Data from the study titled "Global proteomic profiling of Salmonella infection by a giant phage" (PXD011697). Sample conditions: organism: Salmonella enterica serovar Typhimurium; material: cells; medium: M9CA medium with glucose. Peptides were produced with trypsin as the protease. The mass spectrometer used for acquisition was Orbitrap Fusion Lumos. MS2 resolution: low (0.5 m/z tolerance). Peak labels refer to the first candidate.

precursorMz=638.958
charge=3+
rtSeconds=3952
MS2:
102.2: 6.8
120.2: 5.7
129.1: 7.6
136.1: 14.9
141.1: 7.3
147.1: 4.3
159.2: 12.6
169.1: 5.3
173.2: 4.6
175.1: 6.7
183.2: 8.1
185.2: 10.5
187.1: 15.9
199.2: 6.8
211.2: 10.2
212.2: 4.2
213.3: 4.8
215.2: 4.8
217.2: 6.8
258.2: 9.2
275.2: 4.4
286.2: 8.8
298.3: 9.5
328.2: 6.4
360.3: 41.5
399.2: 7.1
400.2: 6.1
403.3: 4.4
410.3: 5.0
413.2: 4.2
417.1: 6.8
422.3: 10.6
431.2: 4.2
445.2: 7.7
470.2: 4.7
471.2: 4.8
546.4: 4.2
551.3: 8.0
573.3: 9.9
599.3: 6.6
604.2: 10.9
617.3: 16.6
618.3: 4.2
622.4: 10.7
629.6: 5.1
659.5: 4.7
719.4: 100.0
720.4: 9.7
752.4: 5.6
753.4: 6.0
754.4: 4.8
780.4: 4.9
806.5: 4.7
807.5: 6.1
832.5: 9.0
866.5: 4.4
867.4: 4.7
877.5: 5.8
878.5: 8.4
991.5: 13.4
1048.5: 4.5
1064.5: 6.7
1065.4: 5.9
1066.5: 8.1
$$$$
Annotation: 147.1 = y1; 275.2 = y2; 422.3 = y3; 551.3 = y4; 622.4 = y5; 719.4 = y6; 360.3 = y6^2; 832.5 = y7; 1048.5 = y9; 187.1 = b2; 403.3 = b4; 617.3 = b6; 780.4 = b7; 867.4 = b8; 129.1 = y1-H2O; 258.2 = y2-NH3; 169.1 = b2-H2O; 159.2 = a2; 120.2 = imm. F; 136.1 = imm. Y; 618.3 = b6 M+1; 720.4 = y6 M+1
Putative peptide: GEESDVYSSEIPAEFQK (prob. 0.99)
Formula: C83H123N19O33; Bonds covered: 12 of 16